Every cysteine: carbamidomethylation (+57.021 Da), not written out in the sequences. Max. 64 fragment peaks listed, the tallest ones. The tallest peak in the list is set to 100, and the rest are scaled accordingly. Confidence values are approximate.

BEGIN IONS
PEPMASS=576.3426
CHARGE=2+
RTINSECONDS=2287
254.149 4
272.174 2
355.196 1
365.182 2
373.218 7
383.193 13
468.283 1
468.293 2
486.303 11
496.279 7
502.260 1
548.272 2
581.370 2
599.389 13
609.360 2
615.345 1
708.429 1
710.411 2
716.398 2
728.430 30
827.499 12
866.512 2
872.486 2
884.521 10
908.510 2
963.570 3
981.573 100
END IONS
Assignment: AVPGVEILTPR (0.99)
Molecular formula: C52H90N14O15
Theoretical neutral mass: 1150.6710 Da
Intensity explained: 91%
Protein match: Probable glycine dehydrogenase (decarboxylating) subunit 1 (gcvPA, B8H4V4)
Ion assignments:
254.15,internal VPG
272.17,y2+
373.22,y3+
383.19,internal PGVE
468.29,y4-H2O+
486.30,y4+
496.28,internal PGVEI
599.39,y5+
609.36,internal PGVEIL
728.43,y6+
827.50,y7+
866.51,y8-H2O+
884.52,y8+
963.57,y9-H2O+
981.57,y9+

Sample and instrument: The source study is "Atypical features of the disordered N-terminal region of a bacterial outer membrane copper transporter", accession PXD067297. Sample organism: Caulobacter vibrioides NA1000. Experimental condition: strain: NA1000; medium: PYE. Proteolytic enzyme: trypsin. Data acquired on timsTOF Pro.